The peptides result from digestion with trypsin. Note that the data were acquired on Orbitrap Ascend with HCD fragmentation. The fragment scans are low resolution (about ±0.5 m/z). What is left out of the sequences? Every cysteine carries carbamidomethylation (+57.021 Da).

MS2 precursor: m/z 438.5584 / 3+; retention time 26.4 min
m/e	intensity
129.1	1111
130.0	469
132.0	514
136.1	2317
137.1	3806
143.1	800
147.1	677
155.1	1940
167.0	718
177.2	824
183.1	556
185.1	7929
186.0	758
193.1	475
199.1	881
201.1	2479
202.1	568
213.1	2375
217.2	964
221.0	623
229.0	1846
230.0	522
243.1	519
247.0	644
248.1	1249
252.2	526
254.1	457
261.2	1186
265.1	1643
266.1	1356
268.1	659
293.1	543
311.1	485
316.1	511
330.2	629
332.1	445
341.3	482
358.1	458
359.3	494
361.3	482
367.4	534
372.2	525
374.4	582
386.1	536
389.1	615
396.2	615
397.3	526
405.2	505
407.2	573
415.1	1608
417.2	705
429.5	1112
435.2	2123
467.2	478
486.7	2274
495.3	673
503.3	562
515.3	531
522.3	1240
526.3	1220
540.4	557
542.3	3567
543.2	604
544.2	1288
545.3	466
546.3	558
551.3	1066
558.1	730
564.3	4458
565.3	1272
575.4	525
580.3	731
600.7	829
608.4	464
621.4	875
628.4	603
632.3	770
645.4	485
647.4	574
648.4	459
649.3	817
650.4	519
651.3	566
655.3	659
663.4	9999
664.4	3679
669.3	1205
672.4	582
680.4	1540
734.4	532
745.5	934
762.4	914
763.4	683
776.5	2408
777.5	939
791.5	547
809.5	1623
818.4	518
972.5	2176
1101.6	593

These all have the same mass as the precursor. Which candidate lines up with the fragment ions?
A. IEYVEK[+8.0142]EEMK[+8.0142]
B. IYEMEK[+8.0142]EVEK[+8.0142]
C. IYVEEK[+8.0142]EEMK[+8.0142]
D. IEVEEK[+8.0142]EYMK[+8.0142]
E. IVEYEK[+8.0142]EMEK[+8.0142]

Chosen: E (IVEYEK[+8.0142]EMEK[+8.0142]).

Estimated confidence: 99%
Peak assignments: imm. Y = 136.1, y1-H2O = 137.1, y1 = 155.1, a2 = 185.1, b2 = 213.1, y6 2+ = 405.2, y3 = 415.1, y7 2+ = 486.7, y4-H2O = 526.3, y8-H2O 2+ = 542.3, y4 = 544.2, y4 M+1 = 545.3, y8 2+ = 551.3, b9 2+ = 580.3, y9 2+ = 600.7, y5 = 680.4, y6 = 809.5, y7 = 972.5, y8 = 1101.6